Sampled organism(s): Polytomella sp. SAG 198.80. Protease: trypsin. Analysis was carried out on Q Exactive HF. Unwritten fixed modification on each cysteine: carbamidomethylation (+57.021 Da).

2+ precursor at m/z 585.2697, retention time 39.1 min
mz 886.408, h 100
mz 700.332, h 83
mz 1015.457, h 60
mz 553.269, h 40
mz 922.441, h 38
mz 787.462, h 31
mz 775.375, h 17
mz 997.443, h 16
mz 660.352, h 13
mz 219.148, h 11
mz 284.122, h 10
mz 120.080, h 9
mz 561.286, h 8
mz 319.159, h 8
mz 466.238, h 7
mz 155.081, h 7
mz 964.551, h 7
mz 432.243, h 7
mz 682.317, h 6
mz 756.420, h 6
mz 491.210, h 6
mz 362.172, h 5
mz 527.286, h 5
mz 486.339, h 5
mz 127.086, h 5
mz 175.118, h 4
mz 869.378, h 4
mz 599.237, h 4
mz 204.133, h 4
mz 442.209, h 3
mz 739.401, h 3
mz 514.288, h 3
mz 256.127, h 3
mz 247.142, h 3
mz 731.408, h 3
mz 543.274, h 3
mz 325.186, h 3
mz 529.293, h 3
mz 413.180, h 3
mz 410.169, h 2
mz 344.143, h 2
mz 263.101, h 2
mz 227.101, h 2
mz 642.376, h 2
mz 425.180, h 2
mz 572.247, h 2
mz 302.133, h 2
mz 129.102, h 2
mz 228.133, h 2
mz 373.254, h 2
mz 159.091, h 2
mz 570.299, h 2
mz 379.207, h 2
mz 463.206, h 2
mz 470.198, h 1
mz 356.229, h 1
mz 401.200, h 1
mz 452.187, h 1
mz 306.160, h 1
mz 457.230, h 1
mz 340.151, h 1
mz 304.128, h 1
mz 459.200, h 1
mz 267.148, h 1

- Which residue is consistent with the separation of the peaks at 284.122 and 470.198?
  Observed 186.076, residue mass 186.079, matched to tryptophan (W).

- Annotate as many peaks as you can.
  y1 +R (175.118), y3 +FG (379.207), y4 +S (466.238), y5 +S (553.269), y6 +F (700.332), y7 +W (886.408), y8 +E (1015.457), b2 +GP (155.081), b3 +E (284.122), b4 +W (470.198), y8-18 (997.443), b4-18 (452.187), a2 (127.086), a3 (256.127), a4 (442.209), int. PE (227.101), int. PEW (413.180), immonium F (120.080), immonium W (159.091)

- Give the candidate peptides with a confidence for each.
  1) GPEWFSSFGR (99%)
Probably mixed in: VFFDVEIDGK [z=2] - y2 (204.133), b2 (247.142), y3 (319.159), y4 (432.243), y5 (561.286), y6 (660.352), y7 (775.375), y8 (922.441)